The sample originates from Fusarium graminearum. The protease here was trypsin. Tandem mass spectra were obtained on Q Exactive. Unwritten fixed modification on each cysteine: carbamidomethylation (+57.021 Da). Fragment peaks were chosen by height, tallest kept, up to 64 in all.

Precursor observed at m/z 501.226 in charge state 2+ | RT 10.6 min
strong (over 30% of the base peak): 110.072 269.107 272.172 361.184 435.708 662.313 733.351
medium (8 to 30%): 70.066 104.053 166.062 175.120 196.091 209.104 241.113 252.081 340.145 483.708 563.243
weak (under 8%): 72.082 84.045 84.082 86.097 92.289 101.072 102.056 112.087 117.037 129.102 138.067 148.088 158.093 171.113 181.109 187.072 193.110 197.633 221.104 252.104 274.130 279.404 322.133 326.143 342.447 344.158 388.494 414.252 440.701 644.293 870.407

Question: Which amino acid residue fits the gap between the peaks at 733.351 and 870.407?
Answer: That is a gap of 137.056, so it matches histidine (H) (residue mass 137.059).

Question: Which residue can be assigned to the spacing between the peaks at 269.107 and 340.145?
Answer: The gap amounts to 71.038; the matching residue is alanine (A) at residue mass 71.037.

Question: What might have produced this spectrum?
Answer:
- MHAVSDGER	0.99

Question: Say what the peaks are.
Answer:
175.12	y1
361.18	y3
563.24	y5
662.31	y6
733.35	y7
870.41	y8
435.71	y8++
269.11	b2
340.15	b3
158.09	y1-NH3
344.16	y3-NH3
322.13	b3-H2O
241.11	a2
171.11	internal AV
181.11	internal HA-CO
187.07	internal GE
209.10	internal HA
72.08	imm(V)
84.05	imm(E-H2O)
102.06	imm(E)
104.05	imm(M)
110.07	imm(H)
112.09	imm(R-NH3)

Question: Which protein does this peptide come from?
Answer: ABC transporter domain-containing protein (FUG_LOCUS122212, A0A2H3HE06, Gibberella zeae), residues 132 to 140.

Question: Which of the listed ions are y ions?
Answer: y1, y3, y5, y6, y7 and y8.